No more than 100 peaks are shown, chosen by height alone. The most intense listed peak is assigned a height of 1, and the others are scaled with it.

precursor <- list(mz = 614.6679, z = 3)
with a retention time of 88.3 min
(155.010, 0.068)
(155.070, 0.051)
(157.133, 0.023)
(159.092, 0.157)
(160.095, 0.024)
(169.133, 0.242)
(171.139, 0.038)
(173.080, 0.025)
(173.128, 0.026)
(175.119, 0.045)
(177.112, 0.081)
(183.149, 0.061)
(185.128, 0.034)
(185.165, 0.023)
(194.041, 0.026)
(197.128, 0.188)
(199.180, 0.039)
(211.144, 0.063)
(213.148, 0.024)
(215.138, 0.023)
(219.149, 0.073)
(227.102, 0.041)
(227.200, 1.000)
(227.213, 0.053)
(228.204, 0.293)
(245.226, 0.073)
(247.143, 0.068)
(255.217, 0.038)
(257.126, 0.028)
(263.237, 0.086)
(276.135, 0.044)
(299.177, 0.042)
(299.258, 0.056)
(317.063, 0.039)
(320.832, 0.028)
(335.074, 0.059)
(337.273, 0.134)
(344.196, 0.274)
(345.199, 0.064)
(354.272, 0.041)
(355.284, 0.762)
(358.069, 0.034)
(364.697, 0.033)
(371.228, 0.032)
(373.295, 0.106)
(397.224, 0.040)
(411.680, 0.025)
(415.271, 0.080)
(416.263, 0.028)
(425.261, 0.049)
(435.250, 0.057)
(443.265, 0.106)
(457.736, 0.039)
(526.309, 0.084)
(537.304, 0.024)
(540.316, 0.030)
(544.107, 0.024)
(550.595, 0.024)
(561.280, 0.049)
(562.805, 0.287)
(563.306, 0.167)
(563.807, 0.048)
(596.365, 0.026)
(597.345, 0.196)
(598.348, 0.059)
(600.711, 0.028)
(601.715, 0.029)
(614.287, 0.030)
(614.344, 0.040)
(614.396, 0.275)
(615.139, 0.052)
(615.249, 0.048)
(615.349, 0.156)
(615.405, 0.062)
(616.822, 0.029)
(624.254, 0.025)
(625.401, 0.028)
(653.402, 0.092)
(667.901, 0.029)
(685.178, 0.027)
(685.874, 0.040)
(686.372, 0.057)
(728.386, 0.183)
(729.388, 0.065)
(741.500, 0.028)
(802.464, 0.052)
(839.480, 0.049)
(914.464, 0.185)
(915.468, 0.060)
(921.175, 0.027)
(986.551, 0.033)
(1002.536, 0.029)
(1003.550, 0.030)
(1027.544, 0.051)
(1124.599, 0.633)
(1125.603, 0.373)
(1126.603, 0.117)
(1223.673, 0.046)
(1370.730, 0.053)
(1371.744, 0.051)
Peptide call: AGFPVFVPLWMATHLR [0.99]
Modified residues: none; Elemental formula: C90H132N22O18S; Monoisotopic mass: 1840.9811 Da; Matched intensity: 41%; Backbone bonds with an ion: 11 of 15; Protein: Probable DNA replication complex GINS protein PSF2 (Psf2, Q9VQY9); Order not fixed by the main ion series: A1-F3, P4-V5, H14-L15
Matched peaks:
1124.599 y9
1125.603 y9 13C
562.805 y9++
344.196 int FPV
597.345 y5
914.464 y7
728.386 y6
563.306 y9++ 13C
159.092 imm. W
1126.603 y9 13C2
443.265 int PVFV
653.402 int PVFVPL
526.309 y4
729.388 y6 13C
345.199 int FPV 13C
915.468 y7 13C
598.348 y5 13C
686.372 y11++ 13C
1370.730 y11
1027.544 y8
1371.744 y11 13C
425.261 y3
563.807 y9++ 13C2
1223.673 y10
175.119 y1
276.135 b3
299.177 y5++
397.224 int PLW
685.874 y11++
457.736 y7++
364.697 y6++
540.316 int PVFVP
160.095 imm. W 13C

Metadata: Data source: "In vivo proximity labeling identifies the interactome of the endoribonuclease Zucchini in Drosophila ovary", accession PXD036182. Sample origin: Drosophila melanogaster. Sample details: material: ovary; genotype: transgenic Zucchini-TurboID; treatment: bait: Zucchini-TurboID; extract: streptavidin-enriched biotinylated peptides. Enzymatic digestion was performed using trypsin. Acquisition details: instrument Orbitrap Eclipse, fragmentation HCD.